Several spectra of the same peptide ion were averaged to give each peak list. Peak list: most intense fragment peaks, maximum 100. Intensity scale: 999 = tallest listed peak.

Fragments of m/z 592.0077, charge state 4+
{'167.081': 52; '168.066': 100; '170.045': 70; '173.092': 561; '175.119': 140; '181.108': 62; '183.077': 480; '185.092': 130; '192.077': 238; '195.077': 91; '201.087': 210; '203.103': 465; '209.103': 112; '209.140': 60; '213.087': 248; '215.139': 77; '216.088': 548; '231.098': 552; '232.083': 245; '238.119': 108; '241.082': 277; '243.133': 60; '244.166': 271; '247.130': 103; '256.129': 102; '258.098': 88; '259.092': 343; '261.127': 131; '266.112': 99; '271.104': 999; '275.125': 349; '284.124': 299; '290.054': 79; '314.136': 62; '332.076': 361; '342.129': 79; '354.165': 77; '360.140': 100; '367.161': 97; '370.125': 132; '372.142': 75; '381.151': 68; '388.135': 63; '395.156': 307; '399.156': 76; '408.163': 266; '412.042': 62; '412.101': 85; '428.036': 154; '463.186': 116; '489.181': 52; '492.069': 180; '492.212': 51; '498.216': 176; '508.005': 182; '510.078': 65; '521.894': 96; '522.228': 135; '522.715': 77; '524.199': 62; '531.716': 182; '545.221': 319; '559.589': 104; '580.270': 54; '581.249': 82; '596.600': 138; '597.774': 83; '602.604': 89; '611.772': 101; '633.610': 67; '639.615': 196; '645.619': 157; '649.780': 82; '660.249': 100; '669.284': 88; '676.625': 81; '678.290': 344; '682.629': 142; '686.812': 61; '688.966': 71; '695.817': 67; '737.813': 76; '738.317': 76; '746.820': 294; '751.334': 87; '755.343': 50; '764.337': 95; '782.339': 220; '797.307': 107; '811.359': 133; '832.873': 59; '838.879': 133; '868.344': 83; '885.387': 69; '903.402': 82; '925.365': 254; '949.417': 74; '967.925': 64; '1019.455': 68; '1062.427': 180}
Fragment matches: {"173.092": "a2", "181.108": "int(AH-CO)", "183.077": "b2-H2O", "201.087": "b2", "203.103": "int(TE-CO)", "209.103": "int(AH)", "213.087": "int(TE-H2O)", "215.139": "int(EL-CO)", "231.098": "int(TE)", "241.082": "int(EE-H2O)", "243.133": "int(EL)", "247.130": "int(HH-CO)", "259.092": "int(EE)", "271.104": "y2", "275.125": "int(HH)", "284.124": "b3-H2O", "342.129": "int(TEE-H2O)", "360.140": "int(TEE)", "370.125": "int(EEE-H2O)", "381.151": "int(GAHD)", "388.135": "int(EEE)", "399.156": "y6++", "408.163": "y3", "463.186": "y8++", "489.181": "int(TEEE)", "498.216": "y13+++", "521.894": "y14+++", "522.228": "y14+++ M+1", "522.715": "y9-H2O++", "531.716": "y9++", "545.221": "y4", "559.589": "y15+++", "581.249": "y10++", "602.604": "y16+++", "645.619": "y17+++", "649.780": "y11++", "660.249": "y5", "669.284": "y12-H2O++", "678.290": "y12++", "737.813": "y13-H2O++", "738.317": "y13-H2O++ M+1", "746.820": "y13++", "782.339": "y14++", "797.307": "y6", "838.879": "y15++", "868.344": "y7", "903.402": "y16++", "925.365": "y8", "967.925": "y17++", "1062.427": "y9"}
Proposed peptide: EATEEELAHGHVHGAHDHHHD
Posterior probability: 99%
Alternative assignments: n/a
PTMs: none; Calculated monoisotopic mass: 2364.0016 Da; From protein: FKBP-type peptidyl-prolyl cis-trans isomerase SlyD (slyD, P0A9K9); Species: Escherichia coli; Order not fixed by the main ion series: E1-A2, T3-E4, H20-D21

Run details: The sample originates from Escherichia coli. How were the ions fragmented? By HCD.